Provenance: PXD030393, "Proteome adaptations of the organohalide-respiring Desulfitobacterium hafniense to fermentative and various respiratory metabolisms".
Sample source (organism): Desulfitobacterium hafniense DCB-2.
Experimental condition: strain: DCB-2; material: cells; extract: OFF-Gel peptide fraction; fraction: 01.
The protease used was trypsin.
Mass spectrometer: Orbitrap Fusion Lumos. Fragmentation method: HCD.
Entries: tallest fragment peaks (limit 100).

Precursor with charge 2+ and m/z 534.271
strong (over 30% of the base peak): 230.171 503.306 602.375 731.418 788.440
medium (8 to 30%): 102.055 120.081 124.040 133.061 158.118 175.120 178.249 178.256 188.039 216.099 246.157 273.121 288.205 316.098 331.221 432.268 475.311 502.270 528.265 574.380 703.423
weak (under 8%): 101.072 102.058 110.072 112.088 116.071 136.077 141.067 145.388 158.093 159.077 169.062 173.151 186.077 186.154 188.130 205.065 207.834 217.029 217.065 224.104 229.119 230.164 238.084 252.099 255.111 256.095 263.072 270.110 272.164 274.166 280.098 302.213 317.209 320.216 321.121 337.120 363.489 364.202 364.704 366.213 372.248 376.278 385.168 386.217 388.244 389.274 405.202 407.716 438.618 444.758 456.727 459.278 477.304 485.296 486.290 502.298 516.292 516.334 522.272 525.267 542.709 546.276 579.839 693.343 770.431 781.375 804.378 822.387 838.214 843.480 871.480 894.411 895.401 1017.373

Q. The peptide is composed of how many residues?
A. Its length is 8 residues.

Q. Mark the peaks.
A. 133.06 y1 +N | 280.10 y2 +M(+15.99) | 337.12 y3 +G | 331.22 b1 +(+229.16)-T | 432.27 b2 +T | 503.31 b3 +A | 602.38 b4 +V | 731.42 b5 +E | 788.44 b6 +G | 216.10 y2-CH4SO | 263.07 y2-NH3 | 273.12 y3-CH4SO | 485.30 b3-H2O | 770.43 b6-H2O | 871.48 b7-CH4SO | 475.31 a3 | 574.38 a4 | 703.42 a5 | 502.27 precursor-CH4SO++ | 525.27 precursor-H2O++ | 205.07 internal-GM(+15.99) | 229.12 internal-VE | 272.16 internal-TAV | 102.06 imm. E | 230.17 whole tag

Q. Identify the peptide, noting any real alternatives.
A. {"(+229.16)-TTAVEGM(+15.99)N": "99%"}

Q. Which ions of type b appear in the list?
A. b1, b2, b3, b4, b5 and b6.